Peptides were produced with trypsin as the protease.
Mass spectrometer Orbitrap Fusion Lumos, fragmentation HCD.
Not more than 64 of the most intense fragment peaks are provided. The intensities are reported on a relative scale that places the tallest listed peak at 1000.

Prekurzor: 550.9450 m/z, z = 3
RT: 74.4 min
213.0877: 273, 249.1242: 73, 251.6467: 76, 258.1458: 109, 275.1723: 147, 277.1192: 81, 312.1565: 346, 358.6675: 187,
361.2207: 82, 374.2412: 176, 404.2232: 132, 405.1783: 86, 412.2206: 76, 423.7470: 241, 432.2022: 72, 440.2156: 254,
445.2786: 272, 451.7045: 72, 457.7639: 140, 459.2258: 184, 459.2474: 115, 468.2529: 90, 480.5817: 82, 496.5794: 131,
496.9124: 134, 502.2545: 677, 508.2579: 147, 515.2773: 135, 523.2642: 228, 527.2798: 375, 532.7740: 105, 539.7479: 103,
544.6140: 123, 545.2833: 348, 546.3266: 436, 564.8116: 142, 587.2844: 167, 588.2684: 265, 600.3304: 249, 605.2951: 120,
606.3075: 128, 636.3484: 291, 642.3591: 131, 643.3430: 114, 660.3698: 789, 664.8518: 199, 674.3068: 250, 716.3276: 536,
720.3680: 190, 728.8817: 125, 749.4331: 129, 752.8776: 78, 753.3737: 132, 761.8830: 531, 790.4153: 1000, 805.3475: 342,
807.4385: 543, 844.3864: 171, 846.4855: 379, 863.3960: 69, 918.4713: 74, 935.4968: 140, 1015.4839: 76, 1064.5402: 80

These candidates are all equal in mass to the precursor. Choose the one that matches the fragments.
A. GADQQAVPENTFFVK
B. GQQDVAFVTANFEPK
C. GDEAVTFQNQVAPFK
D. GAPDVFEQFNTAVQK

D
For the b and y ions, the match counts are 1 for A, 0 for B, 0 for C and 17 for D.

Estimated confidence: near certain
Interpreted peaks: 213.0877 (int(PD)) | 249.1242 (int(FE-CO)) | 258.1458 (y(2)-NH3) | 275.1723 (y(2)) | 277.1192 (int(FE)) | 312.1565 (int(PDV)) | 374.2412 (y(3)) | 404.2232 (y(7)++) | 405.1783 (int(FEQ)) | 412.2206 (a(5)) | 440.2156 (b(5)) | 445.2786 (y(4)) | 459.2258 (int(PDVF)) | 459.2474 (y(8)-H2O++) | 468.2529 (y(8)++) | 508.2579 (y(13)+++) | 532.7740 (y(9)++) | 546.3266 (y(5)) | 587.2844 (b(6)) | 588.2684 (int(PDVFE)) | 606.3075 (y(10)++) | 642.3591 (y(6)-H2O) | 643.3430 (y(6)-NH3) | 660.3698 (y(6)) | 716.3276 (b(7)) | 752.8776 (y(13)-H2O++) | 753.3737 (y(13)-NH3++) | 761.8830 (y(13)++) | 790.4153 (y(7)-NH3) | 807.4385 (y(7)) | 844.3864 (b(8)) | 918.4713 (y(8)-NH3) | 935.4968 (y(8)) | 1064.5402 (y(9))